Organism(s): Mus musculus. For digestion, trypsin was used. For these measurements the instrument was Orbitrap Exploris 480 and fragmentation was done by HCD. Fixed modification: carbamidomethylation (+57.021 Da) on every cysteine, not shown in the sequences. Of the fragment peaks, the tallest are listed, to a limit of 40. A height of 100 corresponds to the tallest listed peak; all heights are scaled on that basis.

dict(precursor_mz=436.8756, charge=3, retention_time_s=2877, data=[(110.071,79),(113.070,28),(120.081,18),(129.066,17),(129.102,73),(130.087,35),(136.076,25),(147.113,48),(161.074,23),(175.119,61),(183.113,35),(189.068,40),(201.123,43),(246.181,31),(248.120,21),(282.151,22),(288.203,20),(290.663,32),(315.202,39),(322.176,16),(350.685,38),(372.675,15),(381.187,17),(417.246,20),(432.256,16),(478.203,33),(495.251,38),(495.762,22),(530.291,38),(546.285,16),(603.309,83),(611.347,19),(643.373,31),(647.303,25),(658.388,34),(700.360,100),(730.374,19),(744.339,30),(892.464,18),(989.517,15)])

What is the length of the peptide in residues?
The peptide is 12 residues long.

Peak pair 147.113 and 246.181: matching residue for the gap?
The interval measures 99.068 and matches valine (V), residue mass 99.068.

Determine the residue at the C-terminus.
K, lysine.

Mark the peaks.
y1 +K (147.113); y2 +V (246.181); y5 +HVE (611.347); y8 +SGH (892.464); y9 +P (989.517); b2 +MG (189.068); y1-H2O (129.102); y1-NH3 (130.087); a2 (161.074); imm(H) (110.071)

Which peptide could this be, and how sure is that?
MGMPSGHHVEVK, 0.99

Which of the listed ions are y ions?
y1, y2, y5, y8 and y9.

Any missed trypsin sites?
No site was missed.

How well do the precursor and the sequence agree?
The deviation from the calculated m/z of 436.8778 is -5.0 ppm.

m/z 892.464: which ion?
The peak at m/z 892.464 is assigned to y8, which represents the last 8 residues (SGHHVEVK), charge 1+.